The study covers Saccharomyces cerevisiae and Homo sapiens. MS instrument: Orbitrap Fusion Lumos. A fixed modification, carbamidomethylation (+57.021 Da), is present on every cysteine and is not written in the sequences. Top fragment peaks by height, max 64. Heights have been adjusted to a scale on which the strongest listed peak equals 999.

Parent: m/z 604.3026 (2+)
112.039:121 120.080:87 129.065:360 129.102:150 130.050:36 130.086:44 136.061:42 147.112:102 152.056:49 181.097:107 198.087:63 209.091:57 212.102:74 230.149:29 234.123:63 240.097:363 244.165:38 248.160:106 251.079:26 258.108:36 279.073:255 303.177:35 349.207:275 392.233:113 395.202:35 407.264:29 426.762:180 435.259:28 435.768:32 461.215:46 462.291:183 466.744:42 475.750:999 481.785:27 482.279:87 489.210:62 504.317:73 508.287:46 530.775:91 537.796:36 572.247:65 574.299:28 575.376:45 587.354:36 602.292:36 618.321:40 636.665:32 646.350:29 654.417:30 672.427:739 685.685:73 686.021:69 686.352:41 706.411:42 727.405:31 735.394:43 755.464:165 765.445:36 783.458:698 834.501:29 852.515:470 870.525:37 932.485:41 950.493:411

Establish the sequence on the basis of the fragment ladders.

The neutral mass of the precursor (m/z 604.3026, 2+) is 1206.591 Da.

The y ions, taken from the C-terminus, build up from water plus a proton (19.018):
y1 147.112: +128.094 = K
y2 248.160: +101.048 = T
y3 349.207: +101.047 = T
y4 462.291: +113.084 = L/I
y5 575.376: +113.085 = L/I
y6 672.427: +97.051 = P
y8 950.493: +278.066 = tentatively M + M(+15.99), order unknown
Interval from the last y ion to the full peptide (MH+): 257.10 = tentatively A + W, or E + Q, order unknown

Reading the b ions from the N-terminus, with a proton (1.007) as the start:
b1 130.050: +129.043 = a mass that would fit E
b2 258.108: +128.058 = Q

These steps get as far as {129.043}Q{278.066}PLLTTK, leaving the gaps open. L stands for leucine or isoleucine, which have the same mass.

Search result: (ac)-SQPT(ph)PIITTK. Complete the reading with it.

The gap of 129.043 is (ac)-S, calculated 129.043.
The gap of 278.066 is PT(ph), calculated 278.067.
Whole peptide: calculated 1206.590 Da, measured 1206.591.

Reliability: confident, 99%
Peak annotations: y1 at 147.112, y2 at 248.160, y3 at 349.207, y4 at 462.291, y5 at 575.376, y6 at 672.427, y8 at 950.493, y8 2+ at 475.750, b1 at 130.050, b2 at 258.108, y1-H2O at 129.102, y1-NH3 at 130.086, y2-H2O at 230.149, y6-H2O at 654.417, y7-H3PO4 at 755.464, y8-H3PO4 at 852.515, y8-H2O at 932.485, y8-H3PO4 2+ at 426.762, y8-H2O 2+ at 466.744, y9-H2O 2+ at 530.775, b2-H2O at 240.097, int. PT(ph)-CO at 251.079, int. PT(ph) at 279.073, int. PT(ph)PI at 489.210, int. PT(ph)PII at 602.292